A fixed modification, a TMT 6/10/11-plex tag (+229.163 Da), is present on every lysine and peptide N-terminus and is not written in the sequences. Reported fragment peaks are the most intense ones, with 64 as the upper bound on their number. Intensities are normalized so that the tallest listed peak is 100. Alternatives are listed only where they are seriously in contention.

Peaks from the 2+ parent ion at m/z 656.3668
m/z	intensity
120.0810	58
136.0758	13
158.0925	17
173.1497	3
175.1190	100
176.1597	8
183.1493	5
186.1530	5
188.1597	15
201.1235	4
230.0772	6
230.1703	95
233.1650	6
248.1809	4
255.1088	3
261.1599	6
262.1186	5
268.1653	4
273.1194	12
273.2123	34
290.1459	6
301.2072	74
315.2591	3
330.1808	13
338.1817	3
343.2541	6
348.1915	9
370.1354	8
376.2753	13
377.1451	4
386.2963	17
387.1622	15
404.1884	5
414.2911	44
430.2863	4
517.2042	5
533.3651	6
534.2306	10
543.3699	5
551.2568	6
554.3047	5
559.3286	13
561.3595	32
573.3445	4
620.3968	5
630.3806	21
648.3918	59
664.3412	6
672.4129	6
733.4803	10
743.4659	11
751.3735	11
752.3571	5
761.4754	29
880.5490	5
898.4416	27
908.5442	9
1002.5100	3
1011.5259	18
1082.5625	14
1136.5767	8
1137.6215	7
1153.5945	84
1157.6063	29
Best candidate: IAFSLFNDR
Assignment confidence: 0.60
Could also be: IAFSFLNDR (prob. 0.15); none of these (prob. 0.25)
Precursor neutral mass: 1310.719 Da
Peak labels, taking the likeliest candidate: y_1 = 175.1190, y_2 = 290.1459, y_3 = 404.1884, y_4 = 551.2568, y_5 = 664.3412, y_6 = 751.3735, y_7 = 898.4416, b_1 = 343.2541, b_2 = 414.2911, b_3 = 561.3595, b_4 = 648.3918, b_5 = 761.4754, b_6 = 908.5442, b_8 = 1137.6215, y_1-NH3 = 158.0925, y_2-NH3 = 273.1194, y_3-NH3 = 387.1622, y_4-NH3 = 534.2306, b_4-H2O = 630.3806, b_5-H2O = 743.4659, a_1 = 315.2591, a_2 = 386.2963, a_3 = 533.3651, a_4 = 620.3968, a_5 = 733.4803, a_6 = 880.5490, int(SL) = 201.1235, int(ND) = 230.0772, int(LF-CO) = 233.1650, int(LF) = 261.1599, int(FN) = 262.1186, int(FSL-H2O) = 330.1808, int(FSL) = 348.1915, int(FND) = 377.1451, F immonium = 120.0810, intact tag = 230.1703

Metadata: Recorded for this sample: organism: Eulimnogammarus verrucosus; material: whole body; setting: lake littoral, field collected. Protease: trypsin. The experiment used Q Exactive HF as its mass spectrometer. Fragment peaks have been charge-reduced to 1+ wherever their charge could be determined.